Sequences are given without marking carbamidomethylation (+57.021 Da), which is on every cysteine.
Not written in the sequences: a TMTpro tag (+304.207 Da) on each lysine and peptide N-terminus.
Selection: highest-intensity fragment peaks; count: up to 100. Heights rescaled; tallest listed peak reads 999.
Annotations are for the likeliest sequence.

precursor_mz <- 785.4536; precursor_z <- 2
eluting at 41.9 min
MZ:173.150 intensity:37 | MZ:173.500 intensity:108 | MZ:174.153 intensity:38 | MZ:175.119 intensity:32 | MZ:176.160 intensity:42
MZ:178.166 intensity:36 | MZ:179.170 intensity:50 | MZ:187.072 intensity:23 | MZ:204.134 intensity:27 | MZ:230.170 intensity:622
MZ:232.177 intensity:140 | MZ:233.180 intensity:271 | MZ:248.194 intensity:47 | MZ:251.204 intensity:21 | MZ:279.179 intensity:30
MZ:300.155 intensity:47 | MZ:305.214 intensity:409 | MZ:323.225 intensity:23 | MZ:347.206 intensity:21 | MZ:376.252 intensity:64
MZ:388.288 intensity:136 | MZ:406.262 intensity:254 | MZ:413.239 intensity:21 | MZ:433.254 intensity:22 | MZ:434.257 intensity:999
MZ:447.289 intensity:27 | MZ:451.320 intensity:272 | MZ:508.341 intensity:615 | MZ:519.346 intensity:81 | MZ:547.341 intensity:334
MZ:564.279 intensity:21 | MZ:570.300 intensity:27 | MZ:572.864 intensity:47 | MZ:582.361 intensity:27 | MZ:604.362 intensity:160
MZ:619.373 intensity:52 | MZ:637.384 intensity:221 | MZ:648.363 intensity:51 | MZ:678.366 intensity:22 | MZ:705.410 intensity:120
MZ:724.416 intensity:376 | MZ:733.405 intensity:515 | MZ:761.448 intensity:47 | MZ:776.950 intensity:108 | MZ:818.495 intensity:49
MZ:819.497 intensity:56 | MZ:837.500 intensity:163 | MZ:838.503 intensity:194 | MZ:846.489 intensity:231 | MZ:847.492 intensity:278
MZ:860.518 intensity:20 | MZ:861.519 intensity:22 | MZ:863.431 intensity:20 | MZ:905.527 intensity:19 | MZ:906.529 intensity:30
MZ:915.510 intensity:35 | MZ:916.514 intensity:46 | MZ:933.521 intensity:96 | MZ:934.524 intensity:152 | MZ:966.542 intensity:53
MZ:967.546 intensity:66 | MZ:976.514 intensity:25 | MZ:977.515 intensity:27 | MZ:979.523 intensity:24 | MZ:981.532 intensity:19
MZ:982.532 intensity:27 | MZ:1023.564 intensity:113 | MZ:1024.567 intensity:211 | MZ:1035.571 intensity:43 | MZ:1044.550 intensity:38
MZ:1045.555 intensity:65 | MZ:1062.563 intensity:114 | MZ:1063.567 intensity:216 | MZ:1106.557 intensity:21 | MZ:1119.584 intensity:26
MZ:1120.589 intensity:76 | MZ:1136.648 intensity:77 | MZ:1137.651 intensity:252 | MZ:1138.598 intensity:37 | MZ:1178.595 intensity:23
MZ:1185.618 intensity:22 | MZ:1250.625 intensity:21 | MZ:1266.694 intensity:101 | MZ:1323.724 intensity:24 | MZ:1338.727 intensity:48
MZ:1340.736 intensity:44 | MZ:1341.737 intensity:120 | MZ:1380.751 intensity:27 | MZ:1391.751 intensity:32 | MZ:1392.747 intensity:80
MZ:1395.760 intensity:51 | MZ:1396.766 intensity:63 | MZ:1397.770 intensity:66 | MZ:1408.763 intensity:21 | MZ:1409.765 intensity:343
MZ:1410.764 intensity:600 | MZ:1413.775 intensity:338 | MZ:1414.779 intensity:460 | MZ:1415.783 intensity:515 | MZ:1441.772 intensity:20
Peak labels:
y1 +K 451.320
y2 +G 508.341
y3 +E 637.384
y4 +S 724.416
y5 +L 837.500
y6 +E 966.542
y7 +G 1023.564
y8 +L 1136.648
b1 +E 434.257
b2 +L 547.341
b3 +G 604.362
b4 +E 733.405
b5 +L 846.489
b6 +S 933.521
b7 +E 1062.563
b8 +G 1119.584
y3-H2O 619.373
y5-H2O 819.497
b6-H2O 915.510
b7-H2O 1044.550
a1 406.262
a2 519.346
a4 705.410
a5 818.495
a6 905.527
internal-LGE 300.155
internal-LGEL 413.239
cleaved tag 305.214
Ranked matches:
1. ELGELSEGK [99%]
Modified residues: only the fixed ones
Precursor mass error: +1.3 ppm
Intensity explained: 44%
Cleavages seen: 8 of 8
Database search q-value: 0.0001
Protein: 15-oxoprostaglandin 13-reductase (Ptgr3, D4A264)
Residues: 166-174
Precursor neutral mass: 1568.893 Da

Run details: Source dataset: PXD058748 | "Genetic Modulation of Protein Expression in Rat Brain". The sample analysed here came from Rattus norvegicus. The sample: material: whole brain. The digesting enzyme was trypsin. Acquisition details: instrument Orbitrap Fusion, fragmentation HCD.